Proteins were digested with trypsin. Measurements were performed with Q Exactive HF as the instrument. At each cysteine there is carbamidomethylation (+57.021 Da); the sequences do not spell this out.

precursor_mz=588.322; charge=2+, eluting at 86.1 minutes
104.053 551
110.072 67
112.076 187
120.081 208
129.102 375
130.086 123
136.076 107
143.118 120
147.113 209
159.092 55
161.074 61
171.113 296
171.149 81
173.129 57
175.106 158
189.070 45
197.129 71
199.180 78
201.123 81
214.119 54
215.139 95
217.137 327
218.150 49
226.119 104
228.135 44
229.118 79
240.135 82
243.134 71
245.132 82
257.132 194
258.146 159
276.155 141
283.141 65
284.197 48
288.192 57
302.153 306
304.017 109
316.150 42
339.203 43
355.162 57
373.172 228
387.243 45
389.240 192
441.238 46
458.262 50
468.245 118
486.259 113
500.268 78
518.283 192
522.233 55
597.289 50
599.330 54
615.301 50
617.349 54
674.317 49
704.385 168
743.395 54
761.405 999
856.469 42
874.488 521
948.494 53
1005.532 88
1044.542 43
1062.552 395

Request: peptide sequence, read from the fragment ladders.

From precursor m/z 588.322 and charge 2+, the neutral mass comes to 1174.629 Da.

y ladder, read from the C-terminal end, beginning with water plus a proton (19.018):
y1 147.113: +128.095 = K
y2 276.155: +129.042 = E
y3 389.240: +113.085 = L/I
y4 518.283: +129.043 = E
y5 617.349: +99.066 = V
y6 704.385: +87.036 = S
y7 761.405: +57.020 = G
y8 874.488: +113.083 = L/I
y9 1005.532: +131.044 = M
y10 1062.552: +57.020 = G
Between the last y ion and the whole peptide (MH+): 113.08 = L/I

In the b series, reading runs from the N-terminus and begins at a proton (1.007):
b2 171.113: +170.106 = a gap (could be A + V, or G + L/I, in either order)
b3 302.153: +131.040 = M

Match = IGMLGSVEIEK, mass (calc.) = 1174.627 Da. The steps do not tell L from I, so the letters chosen there are not shown by the ladders.

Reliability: near certain, 99%
Peak annotations: 761.405 = y7 | 104.053 = immonium M | 874.488 = y8 | 1062.552 = y10 | 129.102 = y1-H2O | 217.137 = internal ML-CO | 302.153 = b3 | 171.113 = b2 | 373.172 = internal GSVE | 147.113 = y1 | 389.240 = y3 | 518.283 = y4 | 704.385 = y6 | 258.146 = y2-H2O | 276.155 = y2 | 130.086 = y1-NH3 | 143.118 = a2 | 215.139 = internal EI-CO | 1005.532 = y9 | 245.132 = internal ML | 201.123 = internal VE-CO | 229.118 = internal VE | 500.268 = y4-H2O | 243.134 = internal EI | 161.074 = internal GM-CO | 743.395 = y7-H2O | 617.349 = y5 | 189.070 = internal GM | 1044.542 = y10-H2O | 316.150 = internal SVE